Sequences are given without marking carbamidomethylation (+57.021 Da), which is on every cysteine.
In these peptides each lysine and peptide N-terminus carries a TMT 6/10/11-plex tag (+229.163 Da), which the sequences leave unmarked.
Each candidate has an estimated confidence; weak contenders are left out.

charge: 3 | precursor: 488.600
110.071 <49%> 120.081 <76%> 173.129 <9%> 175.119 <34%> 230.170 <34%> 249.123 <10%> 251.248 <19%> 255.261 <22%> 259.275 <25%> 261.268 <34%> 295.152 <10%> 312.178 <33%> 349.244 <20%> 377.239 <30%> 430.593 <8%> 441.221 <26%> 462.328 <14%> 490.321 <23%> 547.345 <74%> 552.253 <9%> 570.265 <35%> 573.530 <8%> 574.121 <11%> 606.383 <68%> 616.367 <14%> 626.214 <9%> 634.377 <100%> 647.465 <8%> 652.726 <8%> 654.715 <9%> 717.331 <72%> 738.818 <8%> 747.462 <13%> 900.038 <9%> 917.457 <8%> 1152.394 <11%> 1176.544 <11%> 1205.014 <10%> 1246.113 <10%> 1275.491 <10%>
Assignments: y1 175.119, y2 312.178, y3 441.221, y4 570.265, y5 717.331, y7 917.457, b1 377.239, b2 490.321, b3 547.345, b4 634.377, b5 747.462, y2-NH3 295.152, y4-H2O 552.253, b4-H2O 616.367, a1 349.244, a2 462.328, a4 606.383, H immonium 110.071, F immonium 120.081, whole tag 230.170
Rank 1: FIGSIFEEHR
Conf.: 0.99
Calculated mass: 1462.7772 Da
Share of listed intensity explained: 75%
Backbone bonds with an ion: 9 of 9
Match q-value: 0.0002
Observed mass: 1462.778 Da

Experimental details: The sample was prepared from Mytilus galloprovincialis. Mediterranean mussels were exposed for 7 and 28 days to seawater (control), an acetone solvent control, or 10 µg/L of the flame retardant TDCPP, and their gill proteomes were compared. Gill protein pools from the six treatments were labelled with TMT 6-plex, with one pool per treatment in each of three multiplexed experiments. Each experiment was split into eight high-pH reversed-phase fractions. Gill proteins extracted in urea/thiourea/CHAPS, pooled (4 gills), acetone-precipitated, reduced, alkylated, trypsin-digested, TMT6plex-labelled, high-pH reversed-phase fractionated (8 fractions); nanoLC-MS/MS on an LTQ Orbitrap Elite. Recorded for this sample: run type: fraction series; material: gills; mixed conditions: control, solvent control (acetone) and TDCPP 10 µg/L at 7 and 28 days; extract: high pH reversed-phase peptide fraction; fraction: fraction 7. Enzymatic digestion was performed using trypsin. Acquisition instrument: LTQ Orbitrap Elite.